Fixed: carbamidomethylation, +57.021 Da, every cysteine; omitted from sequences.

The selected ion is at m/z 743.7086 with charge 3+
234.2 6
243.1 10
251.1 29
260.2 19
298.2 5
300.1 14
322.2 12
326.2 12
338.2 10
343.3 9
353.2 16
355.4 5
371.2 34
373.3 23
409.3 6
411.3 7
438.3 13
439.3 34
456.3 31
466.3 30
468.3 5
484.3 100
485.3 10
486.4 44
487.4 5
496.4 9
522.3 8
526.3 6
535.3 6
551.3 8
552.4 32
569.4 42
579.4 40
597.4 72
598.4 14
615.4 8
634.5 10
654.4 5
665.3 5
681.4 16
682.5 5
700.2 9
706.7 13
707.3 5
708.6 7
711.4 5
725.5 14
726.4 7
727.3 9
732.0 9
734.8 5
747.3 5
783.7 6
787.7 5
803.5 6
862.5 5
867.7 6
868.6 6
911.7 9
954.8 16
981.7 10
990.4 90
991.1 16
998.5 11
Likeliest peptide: IHASSSAVDTYVNHLVCSLR - secure, 99%
Modified residues: only the fixed ones | Precursor mass error: +1.4 ppm | Intensity explained: 21% | Backbone bonds with an ion: 10 of 19 | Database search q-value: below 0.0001 | Protein: Phosphoglucosamine mutase (glmM, U1F6J0) | Order not fixed by the main ion series: I1-H2, S6-A7, V8-D9, T10-V12, N13-H14, C17-R20
Labelled peaks:
  535.3 y4
  634.5 y5 +V
  747.3 y6 +L
  998.5 y8 +NH
  681.4 y11++ +TYV
  954.8 y17++
  990.4 y18++ +A
  251.1 b2 +IH
  322.2 b3 +A
  409.3 b4 +S
  496.4 b5 +S
  654.4 b7 +SA
  868.6 b9 +VD
  468.3 a5

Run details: Taxon: Cutibacterium granulosum DSM 20700. The digestion used trypsin. For these measurements the instrument was Orbitrap Fusion Lumos and fragmentation was done by CID. Fragment tolerance: 0.5 m/z.